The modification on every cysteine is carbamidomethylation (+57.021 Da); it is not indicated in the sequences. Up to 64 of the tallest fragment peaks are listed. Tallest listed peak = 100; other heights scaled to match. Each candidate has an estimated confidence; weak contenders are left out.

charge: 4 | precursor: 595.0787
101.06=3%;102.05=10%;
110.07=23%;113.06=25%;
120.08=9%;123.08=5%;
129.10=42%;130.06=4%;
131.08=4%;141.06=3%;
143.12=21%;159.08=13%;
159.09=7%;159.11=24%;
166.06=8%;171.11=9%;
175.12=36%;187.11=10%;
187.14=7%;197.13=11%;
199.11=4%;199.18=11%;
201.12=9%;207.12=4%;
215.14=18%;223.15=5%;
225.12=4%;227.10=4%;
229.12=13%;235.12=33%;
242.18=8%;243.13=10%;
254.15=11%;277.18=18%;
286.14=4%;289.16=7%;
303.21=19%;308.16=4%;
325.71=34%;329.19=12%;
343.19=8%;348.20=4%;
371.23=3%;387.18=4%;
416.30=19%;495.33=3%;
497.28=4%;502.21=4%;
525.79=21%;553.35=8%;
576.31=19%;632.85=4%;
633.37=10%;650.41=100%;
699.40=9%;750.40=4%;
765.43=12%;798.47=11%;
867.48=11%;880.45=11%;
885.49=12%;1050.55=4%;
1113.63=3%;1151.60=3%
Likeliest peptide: GTLKIEGVSVELTGLDDPHIKR (very high, 99%)
PTMs: none; Calculated mass: 2376.3013 Da; Intensity explained: 78%; Backbone bonds with an ion: 15 of 21; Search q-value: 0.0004; Taxon: Streptomyces coelicolor; Residues whose order the peaks leave open: G1-T2, L3-G7, V10-E11
Marked peaks: 175.12 y1, 303.21 y2, 416.30 y3, 553.35 y4, 277.18 y4^2, 650.41 y5, 325.71 y5^2, 765.43 y6, 880.45 y7, 497.28 y8^2, 1050.55 y9, 525.79 y9^2, 1151.60 y10, 576.31 y10^2, 632.85 y11^2, 159.08 b2, 699.40 b7, 798.47 b8, 885.49 b9, 141.06 b2-H2O, 254.15 b3-H2O, 495.33 b5-H2O, 867.48 b9-H2O, 131.08 a2, 143.12 GL-CO internal, 159.11 VS-CO internal, 171.11 GL internal, 187.11 VS internal, 187.14 TL-CO internal, 197.13 TL-H2O internal, 201.12 VE-CO internal, 207.12 PH-CO internal, 215.14 TL internal, 225.12 IE-H2O internal, 229.12 VE internal, 235.12 PH internal, 242.18 LK internal, 243.13 IE internal, 286.14 EGV internal, 348.20 PHI internal, 371.23 KIE internal, 387.18 TGLD internal, 102.05 Imm-E, 110.07 Imm-H

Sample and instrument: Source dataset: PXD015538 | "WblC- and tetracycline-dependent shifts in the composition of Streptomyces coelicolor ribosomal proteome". Sample origin: Streptomyces coelicolor A3(2). The peptides result from digestion with trypsin. The peptide ions were fragmented by HCD; the mass spectrometer was Q Exactive.